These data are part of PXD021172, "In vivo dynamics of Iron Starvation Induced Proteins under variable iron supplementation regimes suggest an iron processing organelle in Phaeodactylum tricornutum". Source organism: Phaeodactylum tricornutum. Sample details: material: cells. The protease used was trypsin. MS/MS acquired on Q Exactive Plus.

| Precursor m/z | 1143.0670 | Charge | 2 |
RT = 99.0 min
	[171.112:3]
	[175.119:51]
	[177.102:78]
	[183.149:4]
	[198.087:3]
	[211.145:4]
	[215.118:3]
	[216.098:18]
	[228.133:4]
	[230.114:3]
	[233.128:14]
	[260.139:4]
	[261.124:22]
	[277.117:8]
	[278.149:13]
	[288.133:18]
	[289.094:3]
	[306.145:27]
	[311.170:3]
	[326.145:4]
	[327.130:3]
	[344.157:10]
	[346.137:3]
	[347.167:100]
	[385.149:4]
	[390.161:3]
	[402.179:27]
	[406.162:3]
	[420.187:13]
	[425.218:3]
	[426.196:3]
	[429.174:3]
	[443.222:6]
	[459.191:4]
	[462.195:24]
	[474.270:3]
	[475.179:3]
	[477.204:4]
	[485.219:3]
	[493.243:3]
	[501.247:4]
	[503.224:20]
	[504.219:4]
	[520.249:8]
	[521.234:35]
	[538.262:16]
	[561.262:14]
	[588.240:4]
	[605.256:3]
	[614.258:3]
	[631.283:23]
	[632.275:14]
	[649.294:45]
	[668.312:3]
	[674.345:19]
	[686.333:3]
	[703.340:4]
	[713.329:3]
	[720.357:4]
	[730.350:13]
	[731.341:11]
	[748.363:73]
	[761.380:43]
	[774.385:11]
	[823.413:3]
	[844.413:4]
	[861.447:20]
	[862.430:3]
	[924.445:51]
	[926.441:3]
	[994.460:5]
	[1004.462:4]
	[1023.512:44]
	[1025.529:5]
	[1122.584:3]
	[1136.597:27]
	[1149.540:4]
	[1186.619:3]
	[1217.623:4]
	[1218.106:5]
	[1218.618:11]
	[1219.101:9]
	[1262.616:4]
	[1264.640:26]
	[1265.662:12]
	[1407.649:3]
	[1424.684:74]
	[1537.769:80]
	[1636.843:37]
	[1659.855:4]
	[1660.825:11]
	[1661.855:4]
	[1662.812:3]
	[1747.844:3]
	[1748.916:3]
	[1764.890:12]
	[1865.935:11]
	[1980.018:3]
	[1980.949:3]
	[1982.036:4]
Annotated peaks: 175.119: y1 +R, 347.167: y3 +GD, 462.195: y4 +D, 561.262: y5 +V, 674.345: y6 +L, 761.380: y7 +S, 924.445: y8 +Y, 1023.512: y9 +V, 1136.597: y10 +I, 1264.640: y11 +Q, 1424.684: y12 +C(+57.02), 1537.769: y13 +I, 1636.843: y14 +V, 1764.890: y15 +Q, 1865.935: y16 +T, 306.145: b2 +(+57.02)-FT, 420.187: b3 +N, 521.234: b4 +T, 649.294: b5 +Q, 748.363: b6 +V, 861.447: b7 +I, 1149.540: b9 +C(+57.02)Q, 1262.616: b10 +I, 1407.649: y12-NH3, 288.133: b2-H2O, 402.179: b3-H2O, 503.224: b4-H2O, 631.283: b5-H2O, 632.275: b5-NH3, 730.350: b6-H2O, 731.341: b6-NH3, 844.413: b7-NH3, 1004.462: b8-NH3, 177.102: a1, 278.149: a2, 493.243: a4, 198.087: int(TN-H2O), 216.098: int(TN), 228.133: int(QV), 230.114: int(TQ), 289.094: int(C(+57.02)Q), 326.145: int(NTQ-H2O), 344.157: int(NTQ), 443.222: int(NTQV), 501.247: int(QVIC(+57.02))
Call: (+57.02)-FTNTQVIC(+57.02)QIVYSLVDGDR
Est. probability: 55%
Precursor neutral mass: 2284.119 Da